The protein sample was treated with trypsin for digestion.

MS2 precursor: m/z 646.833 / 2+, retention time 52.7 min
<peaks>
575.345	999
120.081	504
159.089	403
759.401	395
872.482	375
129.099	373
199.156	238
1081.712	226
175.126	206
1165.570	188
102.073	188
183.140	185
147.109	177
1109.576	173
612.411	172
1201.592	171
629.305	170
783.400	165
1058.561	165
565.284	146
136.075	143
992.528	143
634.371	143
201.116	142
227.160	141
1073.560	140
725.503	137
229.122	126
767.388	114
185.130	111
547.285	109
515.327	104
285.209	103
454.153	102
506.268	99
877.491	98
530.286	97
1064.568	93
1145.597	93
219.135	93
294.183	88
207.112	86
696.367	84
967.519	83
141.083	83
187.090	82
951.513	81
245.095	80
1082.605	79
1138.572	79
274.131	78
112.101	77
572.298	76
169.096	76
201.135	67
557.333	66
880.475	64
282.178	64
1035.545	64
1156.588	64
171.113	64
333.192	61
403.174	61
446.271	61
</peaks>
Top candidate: FSWLEDQLVR
How sure: 0.99
Modified residues: none
Chemical formula: C60H89N15O17
Monoisotopic mass: 1291.6561 Da
Matched intensity: 22%
Bonds covered: 5 of 9
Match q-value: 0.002
Fragment assignments:
<peaks>
575.345	999 ?
120.081	504 imm(F)
159.089	403 imm(W)
759.401	395 y(6)
872.482	375 y(7)
129.099	373 ?
199.156	238 ?
1081.712	226 ?
175.126	206 ?
1165.570	188 ?
102.073	188 ?
183.140	185 ?
147.109	177 ?
1109.576	173 ?
612.411	172 ?
1201.592	171 ?
629.305	170 ?
783.400	165 ?
1058.561	165 y(8)
565.284	146 ?
136.075	143 ?
992.528	143 ?
634.371	143 ?
201.116	142 ?
227.160	141 ?
1073.560	140 ?
725.503	137 ?
229.122	126 ?
767.388	114 ?
185.130	111 ?
547.285	109 ?
515.327	104 y(4)
285.209	103 ?
454.153	102 ?
506.268	99 ?
877.491	98 ?
530.286	97 ?
1064.568	93 ?
1145.597	93 y(9)
219.135	93 ?
294.183	88 ?
207.112	86 a(2)
696.367	84 ?
967.519	83 ?
141.083	83 ?
187.090	82 ?
951.513	81 ?
245.095	80 ?
1082.605	79 ?
1138.572	79 ?
274.131	78 ?
112.101	77 ?
572.298	76 ?
169.096	76 ?
201.135	67 ?
557.333	66 ?
880.475	64 ?
282.178	64 ?
1035.545	64 ?
1156.588	64 ?
171.113	64 ?
333.192	61 ?
403.174	61 b(3)-H2O
446.271	61 ?
</peaks>